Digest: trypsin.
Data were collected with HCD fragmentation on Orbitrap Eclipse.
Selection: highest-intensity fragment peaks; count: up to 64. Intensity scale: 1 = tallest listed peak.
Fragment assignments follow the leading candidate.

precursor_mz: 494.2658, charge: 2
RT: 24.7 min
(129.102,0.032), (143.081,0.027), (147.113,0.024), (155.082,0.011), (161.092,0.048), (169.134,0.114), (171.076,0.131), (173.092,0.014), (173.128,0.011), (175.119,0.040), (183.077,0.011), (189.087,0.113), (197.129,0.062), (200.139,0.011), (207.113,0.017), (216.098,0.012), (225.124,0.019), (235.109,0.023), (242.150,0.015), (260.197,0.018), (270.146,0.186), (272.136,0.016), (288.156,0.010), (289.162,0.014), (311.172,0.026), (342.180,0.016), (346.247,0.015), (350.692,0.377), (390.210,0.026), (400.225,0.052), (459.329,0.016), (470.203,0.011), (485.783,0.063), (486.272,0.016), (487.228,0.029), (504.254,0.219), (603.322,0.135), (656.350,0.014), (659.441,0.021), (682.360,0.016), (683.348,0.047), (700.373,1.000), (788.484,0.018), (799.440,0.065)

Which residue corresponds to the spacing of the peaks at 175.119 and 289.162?
gap=114.043; residue=asparagine (N); residue mass=114.043

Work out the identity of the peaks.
{"y1 +R": 175.119, "y2 +N": 289.162, "y3 +T": 390.210, "y4 +N": 504.254, "y5 +V": 603.322, "y6 +P": 700.373, "y6^2": 350.692, "y7 +V": 799.440, "y7^2": 400.225, "b2 +ST": 189.087, "b3 +V": 288.156, "y2-NH3": 272.136, "y4-NH3": 487.228, "y6-H2O": 682.360, "y6-NH3": 683.348, "y6-NH3^2": 342.180, "b2-H2O": 171.076, "b3-H2O": 270.146, "a2": 161.092, "internal VP-CO": 169.134, "internal VP": 197.129, "internal NT": 216.098, "internal PVN": 311.172}

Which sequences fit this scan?
STVPVNTNR, probability 0.99

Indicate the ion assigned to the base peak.
Peak m/z 700.373 -> y6: the last 6 residues (PVNTNR), charge 1+.